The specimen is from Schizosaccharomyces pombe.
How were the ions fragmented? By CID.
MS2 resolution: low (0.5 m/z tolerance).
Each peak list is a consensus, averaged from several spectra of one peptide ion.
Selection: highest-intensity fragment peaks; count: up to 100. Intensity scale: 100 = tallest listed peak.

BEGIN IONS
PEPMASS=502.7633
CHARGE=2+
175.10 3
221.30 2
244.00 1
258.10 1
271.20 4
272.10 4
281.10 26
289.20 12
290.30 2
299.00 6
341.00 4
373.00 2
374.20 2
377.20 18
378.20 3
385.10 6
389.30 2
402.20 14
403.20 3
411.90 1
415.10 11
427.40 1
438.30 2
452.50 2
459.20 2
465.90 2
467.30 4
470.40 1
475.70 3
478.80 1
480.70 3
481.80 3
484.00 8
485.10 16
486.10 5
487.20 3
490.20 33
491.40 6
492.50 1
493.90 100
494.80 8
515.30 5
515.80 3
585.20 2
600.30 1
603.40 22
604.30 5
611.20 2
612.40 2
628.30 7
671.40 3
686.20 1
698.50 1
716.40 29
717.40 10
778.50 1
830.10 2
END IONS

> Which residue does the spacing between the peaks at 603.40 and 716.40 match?
The gap amounts to 113.00; the matching residue is leucine or isoleucine (L/I) at residue mass 113.08.

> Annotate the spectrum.
y1 (175.10), b2-H2O (271.20), b2 (289.20), y3 (377.20), y3 iso1 (378.20), b3-NH3 (385.10), b3 (402.20), b3 iso1 (403.20), y4 (490.20), y4 iso1 (491.40), prec-H2O^2 (493.90), b4 (515.30), y5 (603.40), y5 iso1 (604.30), b5 (628.30), y6 (716.40), y6 iso1 (717.40)

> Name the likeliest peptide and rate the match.
C[+57.0215]QLLLSDR 99%

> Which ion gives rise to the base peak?
mz=493.90; ion=prec-H2O^2; description=the whole peptide after loss of water

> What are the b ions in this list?
b2, b3, b4 and b5.